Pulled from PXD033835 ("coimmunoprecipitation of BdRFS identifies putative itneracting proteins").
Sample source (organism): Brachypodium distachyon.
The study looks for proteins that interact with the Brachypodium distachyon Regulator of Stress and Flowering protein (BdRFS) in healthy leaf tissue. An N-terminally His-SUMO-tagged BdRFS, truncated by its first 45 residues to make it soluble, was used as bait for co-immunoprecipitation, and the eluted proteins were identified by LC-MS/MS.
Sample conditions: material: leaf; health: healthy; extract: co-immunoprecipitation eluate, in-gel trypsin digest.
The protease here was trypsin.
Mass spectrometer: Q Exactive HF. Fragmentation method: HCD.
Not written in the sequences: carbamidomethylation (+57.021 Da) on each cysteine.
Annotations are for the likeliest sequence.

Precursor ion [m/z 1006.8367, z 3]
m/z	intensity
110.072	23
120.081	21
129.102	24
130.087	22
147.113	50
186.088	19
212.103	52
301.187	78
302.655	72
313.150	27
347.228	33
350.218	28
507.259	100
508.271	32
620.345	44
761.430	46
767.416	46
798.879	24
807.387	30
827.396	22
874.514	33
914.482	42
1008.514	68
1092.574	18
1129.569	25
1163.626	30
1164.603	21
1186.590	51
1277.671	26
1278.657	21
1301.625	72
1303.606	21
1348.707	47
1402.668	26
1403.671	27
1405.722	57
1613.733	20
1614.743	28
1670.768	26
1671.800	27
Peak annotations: immonium H = 110.072; immonium F = 120.081; y1-H2O+ = 129.102; y1-NH3+ = 130.087; y1+ = 147.113; internal AN = 186.088; internal PN = 212.103; internal PNT = 313.150; y3+ = 347.228; b3+ = 350.218; y4+ = 507.259; y5+ = 620.345; b8+ = 761.430; y6+ = 767.416; y14-NH3++ = 798.879; y14++ = 807.387; b9+ = 874.514; y7+ = 914.482; b11+ = 1092.574; y9+ = 1129.569; b12+ = 1163.626; y10+ = 1186.590; b13+ = 1277.671; y11+ = 1301.625; b14+ = 1348.707; y12+ = 1402.668; y27++ = 1403.671; b15+ = 1405.722; y15+ = 1670.768
Candidate peptides:
* LVHTGPGVLSMANAGPNTN(deam)GSQFFICTVK: 0.99
Modified residues: deamidation on N19; Molecular formula: C132H208N36O41S2; Theoretical neutral mass: 3017.4739 Da; Mass error: +4.8 ppm; Share of listed intensity explained: 72%; Backbone bonds with an ion: 19 of 28; Species: Brachypodium distachyon; Neutral mass: 3017.488 Da; Order not shown by the fragments: L1-V2, T4-V8, S10-M11, P16-N17, S21-Q22, T27-V28